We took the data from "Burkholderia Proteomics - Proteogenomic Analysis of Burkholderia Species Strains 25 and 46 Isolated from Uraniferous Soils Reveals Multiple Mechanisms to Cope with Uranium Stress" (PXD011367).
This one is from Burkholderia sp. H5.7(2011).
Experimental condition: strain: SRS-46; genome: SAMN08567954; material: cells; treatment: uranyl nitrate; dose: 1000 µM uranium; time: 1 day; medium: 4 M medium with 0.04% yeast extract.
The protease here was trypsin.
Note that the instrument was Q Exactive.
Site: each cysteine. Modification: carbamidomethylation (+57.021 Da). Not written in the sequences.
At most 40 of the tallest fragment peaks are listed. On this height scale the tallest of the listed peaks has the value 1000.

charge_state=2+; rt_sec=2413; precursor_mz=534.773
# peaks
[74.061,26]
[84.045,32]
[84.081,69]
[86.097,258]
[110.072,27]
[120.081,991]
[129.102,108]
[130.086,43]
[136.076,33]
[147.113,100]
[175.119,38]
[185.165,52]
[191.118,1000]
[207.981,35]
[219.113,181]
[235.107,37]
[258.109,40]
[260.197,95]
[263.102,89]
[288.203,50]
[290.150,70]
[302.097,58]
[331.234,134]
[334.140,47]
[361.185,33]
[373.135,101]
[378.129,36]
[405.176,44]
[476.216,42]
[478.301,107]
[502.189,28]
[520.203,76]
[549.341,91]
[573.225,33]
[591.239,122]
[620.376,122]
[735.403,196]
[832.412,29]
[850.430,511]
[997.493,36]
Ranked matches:
1. AFDDAAFALK, 0.99
Modified residues: none | Molecular formula: C50H73N11O15 | Intensity explained: 94% | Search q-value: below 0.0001 | Neutral mass: 1067.531 Da | Order taken from the database: none
Marked peaks: 191.118 a(2) | 120.081 immonium F | 850.430 y(8) | 86.097 immonium L/I | 735.403 y(7) | 219.113 b(2) | 331.234 y(3) | 591.239 b(6) | 620.376 y(6) | 129.102 y(1)-H2O | 478.301 y(4) | 373.135 DDAA internal | 147.113 y(1) | 260.197 y(2) | 549.341 y(5) | 263.102 FD internal | 520.203 b(5) | 290.150 AAF internal | 84.081 immonium K-NH3 | 302.097 DDA internal | 334.140 b(3) | 405.176 DAAF internal | 130.086 y(1)-NH3 | 258.109 DAA internal | 235.107 FD-CO internal | 997.493 y(9) | 378.129 FDD internal | 361.185 AAFA internal | 573.225 b(6)-H2O | 832.412 y(8)-H2O | 502.189 b(5)-H2O